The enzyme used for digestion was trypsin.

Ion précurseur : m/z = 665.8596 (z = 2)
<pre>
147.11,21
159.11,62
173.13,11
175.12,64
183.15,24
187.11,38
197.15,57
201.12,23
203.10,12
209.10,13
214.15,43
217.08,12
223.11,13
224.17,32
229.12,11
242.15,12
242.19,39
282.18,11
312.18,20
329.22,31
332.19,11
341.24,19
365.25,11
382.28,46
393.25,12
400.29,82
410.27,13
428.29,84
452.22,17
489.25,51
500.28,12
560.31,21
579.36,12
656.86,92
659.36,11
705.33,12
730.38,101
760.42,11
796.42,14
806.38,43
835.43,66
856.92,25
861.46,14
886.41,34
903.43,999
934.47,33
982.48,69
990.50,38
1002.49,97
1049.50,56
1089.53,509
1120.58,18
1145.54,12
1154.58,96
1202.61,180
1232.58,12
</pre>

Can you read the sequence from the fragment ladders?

The neutral mass of the precursor (m/z 665.8596, 2+) is 1329.705 Da.

Here is the y series, read from the C-terminus and starting from water plus a proton (19.018):
y1 175.12: +156.10 = R
y3 489.25: +314.13 = a gap that could be Q + W
y5 705.33: +216.08 = a gap that could be C + L/I, or D + T, or E + S
y6 806.38: +101.05 = T
y7 903.43: +97.05 = P
y8 1002.49: +99.06 = V
y9 1089.53: +87.04 = S
y10 1202.61: +113.08 = L/I
From the end of the y ladder to the whole peptide (MH+): 128.10 = K

b series (read from the N-terminus; start 1.007, a proton):
b2 242.19: +241.18 = a gap that could be K + L/I
b3 329.22: +87.03 = S
b4 428.29: +99.07 = V

These steps get as far as KLSVPT[216.08][314.13]R, leaving the gaps open. Any L could be I.

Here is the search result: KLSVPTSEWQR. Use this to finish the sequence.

SE weighs 216.075, for the gap of 216.08.
WQ weighs 314.138, for the gap of 314.13.
Whole peptide: calculated 1329.704 Da, measured 1329.705.

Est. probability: 0.99
Assignments:
m/z 159.11: internal SV-CO
m/z 173.13: internal LS-CO
m/z 175.12: y1
m/z 187.11: internal SV
m/z 201.12: internal LS
m/z 217.08: internal SE
m/z 224.17: b2-H2O
m/z 242.19: b2
m/z 329.22: b3
m/z 400.29: a4
m/z 410.27: b4-H2O
m/z 428.29: b4
m/z 452.22: y7++
m/z 489.25: y3
m/z 656.86: prec-H2O++
m/z 705.33: y5
m/z 806.38: y6
m/z 886.41: y7-NH3
m/z 903.43: y7
m/z 1002.49: y8
m/z 1089.53: y9
m/z 1202.61: y10